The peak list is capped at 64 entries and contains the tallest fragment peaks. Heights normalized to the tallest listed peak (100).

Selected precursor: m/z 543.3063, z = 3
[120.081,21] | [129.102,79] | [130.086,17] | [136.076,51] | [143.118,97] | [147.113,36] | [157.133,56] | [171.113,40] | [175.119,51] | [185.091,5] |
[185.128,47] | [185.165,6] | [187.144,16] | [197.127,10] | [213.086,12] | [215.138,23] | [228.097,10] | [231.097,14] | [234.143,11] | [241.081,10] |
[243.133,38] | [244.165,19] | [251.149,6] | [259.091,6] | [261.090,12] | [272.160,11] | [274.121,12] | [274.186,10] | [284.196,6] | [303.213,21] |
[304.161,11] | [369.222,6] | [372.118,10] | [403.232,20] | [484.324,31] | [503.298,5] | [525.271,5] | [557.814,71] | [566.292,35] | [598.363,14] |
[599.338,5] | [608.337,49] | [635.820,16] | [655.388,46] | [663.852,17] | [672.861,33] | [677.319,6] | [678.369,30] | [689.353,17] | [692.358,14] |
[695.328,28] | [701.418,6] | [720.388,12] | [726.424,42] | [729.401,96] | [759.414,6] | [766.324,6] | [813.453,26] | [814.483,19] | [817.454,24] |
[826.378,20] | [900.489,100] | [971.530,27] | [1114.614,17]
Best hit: AVLETPSIKADAEKR [0.99]
Theoretical neutral mass: 1626.8941 Da; Explained intensity: 35%; Backbone bonds with an ion: 9 of 14; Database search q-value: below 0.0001; Source protein: PCI domain-containing protein (100115111, A0A7M7G9N7); Residues: 251-265; Species: Nasonia vitripennis; Measured neutral mass: 1626.897 Da; Residues the ladder does not order: A1-V2, P6-I8, A10-D11, A12-E13
Fragment annotation: a2 143.118, b2 171.113, y1 175.119, b3 284.196, y2 303.213, y4 503.298, y10^2 557.814, y11-18^2 599.338, y11^2 608.337, y12-18^2 663.852, y12^2 672.861, y6 689.353, y13-18^2 720.388, y13^2 729.401, y7 817.454, y10 1114.614

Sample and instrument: In terms of species, the sample is from Nasonia vitripennis. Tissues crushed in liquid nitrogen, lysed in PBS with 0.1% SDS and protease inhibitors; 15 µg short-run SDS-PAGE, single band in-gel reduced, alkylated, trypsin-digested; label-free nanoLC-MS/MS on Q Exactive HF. Digestion enzyme: trypsin. The data come from Q Exactive HF.